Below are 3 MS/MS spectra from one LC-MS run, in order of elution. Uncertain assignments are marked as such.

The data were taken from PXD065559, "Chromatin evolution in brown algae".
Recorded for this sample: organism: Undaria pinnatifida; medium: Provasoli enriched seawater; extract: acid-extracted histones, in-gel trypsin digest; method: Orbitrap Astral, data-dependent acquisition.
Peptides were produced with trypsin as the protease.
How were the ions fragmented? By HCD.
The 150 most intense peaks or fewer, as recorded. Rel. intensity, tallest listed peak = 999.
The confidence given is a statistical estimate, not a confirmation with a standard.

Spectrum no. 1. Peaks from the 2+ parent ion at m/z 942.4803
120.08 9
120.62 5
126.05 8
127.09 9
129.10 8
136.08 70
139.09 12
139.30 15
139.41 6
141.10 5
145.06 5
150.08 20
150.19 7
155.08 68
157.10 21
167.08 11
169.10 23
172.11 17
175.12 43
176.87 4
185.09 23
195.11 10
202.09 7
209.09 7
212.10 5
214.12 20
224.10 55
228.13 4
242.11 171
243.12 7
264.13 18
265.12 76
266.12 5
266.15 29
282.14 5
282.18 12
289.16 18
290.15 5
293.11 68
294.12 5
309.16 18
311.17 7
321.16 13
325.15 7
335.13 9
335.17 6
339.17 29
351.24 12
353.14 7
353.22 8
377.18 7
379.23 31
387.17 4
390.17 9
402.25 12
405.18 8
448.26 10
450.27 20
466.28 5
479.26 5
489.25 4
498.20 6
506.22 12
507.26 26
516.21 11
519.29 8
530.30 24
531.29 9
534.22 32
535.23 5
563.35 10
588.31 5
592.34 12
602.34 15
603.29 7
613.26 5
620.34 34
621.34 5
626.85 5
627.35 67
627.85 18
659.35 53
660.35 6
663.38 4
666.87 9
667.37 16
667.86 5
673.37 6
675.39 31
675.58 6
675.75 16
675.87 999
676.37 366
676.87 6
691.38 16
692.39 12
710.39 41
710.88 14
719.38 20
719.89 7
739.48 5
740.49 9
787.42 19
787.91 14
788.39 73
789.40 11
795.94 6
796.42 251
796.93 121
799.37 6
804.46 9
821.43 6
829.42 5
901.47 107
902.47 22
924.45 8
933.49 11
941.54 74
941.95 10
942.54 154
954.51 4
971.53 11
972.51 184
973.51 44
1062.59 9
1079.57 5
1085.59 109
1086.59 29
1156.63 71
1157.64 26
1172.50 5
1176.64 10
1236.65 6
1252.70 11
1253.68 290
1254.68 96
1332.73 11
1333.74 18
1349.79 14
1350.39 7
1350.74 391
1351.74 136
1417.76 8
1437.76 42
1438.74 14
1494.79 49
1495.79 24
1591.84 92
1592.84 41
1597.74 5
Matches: {"YEPGSPPALALEQ(+0.98)QINR": 0.95}
Interpreted peaks: y1 at 175.12, y2 at 289.16, y3 at 402.25, y4 at 530.30, y5 at 659.35, y6 at 788.39, y7 at 901.47, y8 at 972.51, y9 at 1085.59, y10 at 1156.63, y11 at 1253.68, y11(2+) at 627.35, y12 at 1350.74, y12(2+) at 675.87, y13 at 1437.76, y13(2+) at 719.38, y14 at 1494.79, y15 at 1591.84, y15(2+) at 796.42, b2 at 293.11, b3 at 390.17, b5 at 534.22, b8 at 799.37, y11-NH3 at 1236.65, y12-H2O at 1332.73, y12-H2O(2+) at 666.87, y13-H2O(2+) at 710.39, y15-H2O(2+) at 787.42, b5-H2O at 516.21, b6-H2O at 613.26, a2 at 265.12, a5 at 506.22, internal-PG-CO at 127.09, internal-PA-CO at 141.10, internal-GS at 145.06, internal-PG at 155.08, internal-SP-CO at 157.10, internal-SP-H2O at 167.08, internal-PA at 169.10, internal-SP at 185.09, internal-PP at 195.11, internal-PGS-H2O at 224.10, internal-IN at 228.13, internal-PGS at 242.11, internal-SPP-H2O at 264.13, internal-PPA at 266.15, internal-SPP at 282.14, internal-PAL at 282.18, internal-PGSP at 339.17, internal-PALA at 353.22, internal-PPAL at 379.23, internal-PPALA at 450.27, internal-PGSPPA at 507.26, internal-PPALAL at 563.35, imm Y at 136.08, internal-PGS iso1 at 243.12, a2 iso1 at 266.12, b2 iso1 at 294.12, y11(2+) iso1 at 627.85, y5 iso1 at 660.35, y12(2+) iso1 at 676.37, y12(2+) iso2 at 676.87, y13-H2O(2+) iso1 at 710.88, y13(2+) iso1 at 719.89, y6 iso1 at 789.40, y15(2+) iso1 at 796.93, y7 iso1 at 902.47, y8 iso1 at 973.51, y9 iso1 at 1086.59, y10 iso1 at 1157.64, y11 iso1 at 1254.68, y12-H2O iso1 at 1333.74, y12 iso1 at 1351.74, y14 iso1 at 1495.79, y15 iso1 at 1592.84

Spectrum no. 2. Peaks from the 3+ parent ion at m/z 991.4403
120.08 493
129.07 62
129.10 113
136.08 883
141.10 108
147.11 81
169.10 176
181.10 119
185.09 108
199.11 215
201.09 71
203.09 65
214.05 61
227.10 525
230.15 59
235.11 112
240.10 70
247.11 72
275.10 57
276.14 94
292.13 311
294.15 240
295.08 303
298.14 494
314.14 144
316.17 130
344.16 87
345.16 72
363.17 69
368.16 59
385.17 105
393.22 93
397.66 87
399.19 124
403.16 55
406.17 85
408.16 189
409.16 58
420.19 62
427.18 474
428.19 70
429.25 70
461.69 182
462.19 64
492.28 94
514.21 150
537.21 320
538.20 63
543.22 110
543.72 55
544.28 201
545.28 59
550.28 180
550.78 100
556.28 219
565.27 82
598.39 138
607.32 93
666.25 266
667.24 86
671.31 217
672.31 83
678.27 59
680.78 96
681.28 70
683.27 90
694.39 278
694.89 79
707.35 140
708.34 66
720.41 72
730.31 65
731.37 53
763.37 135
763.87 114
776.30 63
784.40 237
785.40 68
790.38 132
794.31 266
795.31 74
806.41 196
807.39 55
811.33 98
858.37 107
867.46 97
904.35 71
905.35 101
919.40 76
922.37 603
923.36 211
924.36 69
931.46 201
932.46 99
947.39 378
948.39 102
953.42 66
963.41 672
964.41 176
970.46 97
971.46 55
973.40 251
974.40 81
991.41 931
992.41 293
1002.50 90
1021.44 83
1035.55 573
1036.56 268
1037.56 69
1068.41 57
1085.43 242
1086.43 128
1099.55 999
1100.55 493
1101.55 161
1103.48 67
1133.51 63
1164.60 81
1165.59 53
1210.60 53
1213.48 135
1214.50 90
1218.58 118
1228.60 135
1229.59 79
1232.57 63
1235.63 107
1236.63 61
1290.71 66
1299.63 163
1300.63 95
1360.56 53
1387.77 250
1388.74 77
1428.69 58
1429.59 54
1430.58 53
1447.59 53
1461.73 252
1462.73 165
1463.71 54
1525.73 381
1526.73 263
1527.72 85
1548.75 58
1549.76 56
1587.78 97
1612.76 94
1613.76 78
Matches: {"M(+31.99)MLEEQQYQFSPEAEPAFLDYVM(+15.99)K": 0.70, "MM(+31.99)LEEQQYQFSPEAEPAFLDYVM(+15.99)K": 0.20}
The fragments leave the site open.
Interpreted peaks (best match): y1 at 147.11, y2 at 294.15, y3 at 393.22, y4 at 556.28, y5 at 671.31, y6 at 784.40, y7 at 931.46, y8 at 1002.50, y9 at 1099.55, y9(2+) at 550.28, y10 at 1228.60, y11 at 1299.63, y12 at 1428.69, y13 at 1525.73, y13(2+) at 763.37, y14 at 1612.76, y20(2+) at 1218.58, b2 at 295.08, b3 at 408.16, b4 at 537.21, b5 at 666.25, b6 at 794.31, b7 at 922.37, b8 at 1085.43, b9 at 1213.48, b10 at 1360.56, b11 at 1447.59, y1-H2O at 129.10, y2-CH4SO at 230.15, y2-H2O at 276.14, y4-CH4SO at 492.28, y7-CH4SO at 867.46, y9-CH4SO at 1035.55, y10-CH4SO at 1164.60, y10-H2O at 1210.60, y11-CH4SO at 1235.63, y13-CH4SO at 1461.73, y13-CH4SO(2+) at 731.37, y14-CH4SO at 1548.75, b6-H2O at 776.30, b7-H2O at 904.35, b7-NH3 at 905.35, b8-NH3 at 1068.41, b11-H2O at 1429.59, b11-NH3 at 1430.58, internal-PA-CO at 141.10, internal-PA at 169.10, internal-SP at 185.09, internal-PE-CO at 199.11, internal-EA at 201.09, internal-PE at 227.10, internal-FS at 235.11, internal-QY at 292.13, internal-PEA at 298.14, internal-SPE at 314.14, internal-PAF at 316.17, internal-QFS-H2O at 345.16, internal-QFS at 363.17, internal-SPEA at 385.17, internal-QQY at 420.19, internal-PEAE at 427.18, internal-PAFL at 429.25, internal-PAFLDY at 707.35, imm F at 120.08, imm Y at 136.08, b3 iso1 at 409.16, b4 iso1 at 538.20, y9(2+) iso1 at 550.78, b5 iso1 at 667.24, y5 iso1 at 672.31, internal-PAFLDY iso1 at 708.34, y13(2+) iso1 at 763.87, y6 iso1 at 785.40, b6 iso1 at 795.31, b7 iso1 at 923.36, b7 iso2 at 924.36, y7 iso1 at 932.46, y9-CH4SO iso1 at 1036.56, y9-CH4SO iso2 at 1037.56, b8 iso1 at 1086.43, y9 iso1 at 1100.55, y9 iso2 at 1101.55, b9 iso1 at 1214.50, y11-CH4SO iso1 at 1236.63, y11 iso1 at 1300.63, y13-CH4SO iso1 at 1462.73, y13 iso1 at 1526.73, y13 iso2 at 1527.72, y14-CH4SO iso1 at 1549.76, y14 iso1 at 1613.76

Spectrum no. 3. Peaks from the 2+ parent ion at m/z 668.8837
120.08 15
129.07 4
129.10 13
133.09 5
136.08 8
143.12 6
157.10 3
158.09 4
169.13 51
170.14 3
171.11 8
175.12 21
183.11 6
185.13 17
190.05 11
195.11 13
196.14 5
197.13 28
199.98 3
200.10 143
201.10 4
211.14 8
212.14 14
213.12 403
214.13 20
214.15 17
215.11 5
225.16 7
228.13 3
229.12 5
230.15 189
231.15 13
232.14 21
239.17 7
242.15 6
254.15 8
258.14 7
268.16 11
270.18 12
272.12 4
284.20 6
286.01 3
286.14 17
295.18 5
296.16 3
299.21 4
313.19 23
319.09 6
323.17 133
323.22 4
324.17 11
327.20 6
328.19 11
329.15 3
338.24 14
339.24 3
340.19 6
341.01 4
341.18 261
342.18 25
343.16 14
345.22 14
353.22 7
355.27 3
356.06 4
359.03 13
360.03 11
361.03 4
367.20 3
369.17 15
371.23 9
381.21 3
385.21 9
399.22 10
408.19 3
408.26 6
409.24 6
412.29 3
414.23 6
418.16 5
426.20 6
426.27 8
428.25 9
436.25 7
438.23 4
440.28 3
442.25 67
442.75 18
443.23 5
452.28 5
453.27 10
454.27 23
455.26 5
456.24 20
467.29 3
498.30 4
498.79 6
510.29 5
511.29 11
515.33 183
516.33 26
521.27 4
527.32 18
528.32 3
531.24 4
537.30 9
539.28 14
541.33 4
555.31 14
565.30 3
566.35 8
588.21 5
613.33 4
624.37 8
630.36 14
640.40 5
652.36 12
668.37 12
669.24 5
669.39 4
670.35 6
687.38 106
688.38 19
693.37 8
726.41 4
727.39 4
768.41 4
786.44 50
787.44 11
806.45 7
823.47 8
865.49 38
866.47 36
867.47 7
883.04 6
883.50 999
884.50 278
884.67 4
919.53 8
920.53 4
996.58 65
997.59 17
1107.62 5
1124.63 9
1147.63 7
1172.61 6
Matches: {"(+27.99)-IAQIPVGDGLLGR": 0.80}
Interpreted peaks: y1 at 175.12, y2 at 232.14, y3 at 345.22, y5 at 515.33, y6 at 630.36, y7 at 687.38, y8 at 786.44, y9 at 883.50, y9(2+) at 442.25, y10 at 996.58, y10(2+) at 498.79, b2 at 213.12, b3 at 341.18, b4 at 454.27, y1-NH3 at 158.09, y2-NH3 at 215.11, y3-NH3 at 328.19, y5-NH3 at 498.30, y6-NH3 at 613.33, y9-H2O at 865.49, y9-NH3 at 866.47, y11-NH3 at 1107.62, b2-H2O at 195.11, b3-H2O at 323.17, b4-H2O at 436.25, a2 at 185.13, a3 at 313.19, a4 at 426.27, internal-VG-CO at 129.10, internal-GL-CO at 143.12, internal-VG at 157.10, internal-PV-CO at 169.13, internal-GL at 171.11, internal-PV at 197.13, internal-AQ at 200.10, internal-IP at 211.14, internal-QI-CO at 214.15, internal-QI at 242.15, internal-PVG at 254.15, internal-VGD at 272.12, internal-GLL at 284.20, internal-DGL at 286.14, internal-VGDG at 329.15, internal-GDGL at 343.16, internal-PVGD at 369.17, internal-DGLL at 399.22, internal-PVGDG at 426.20, internal-PVGDGL at 539.28, internal-PV-CO iso1 at 170.14, internal-AQ iso1 at 201.10, b2 iso1 at 214.13, b3-H2O iso1 at 324.17, b3 iso1 at 342.18, y9(2+) iso1 at 442.75, b4 iso1 at 455.26, y5 iso1 at 516.33, y7 iso1 at 688.38, y8 iso1 at 787.44, y9-NH3 iso1 at 867.47, y9 iso1 at 884.50, y10 iso1 at 997.59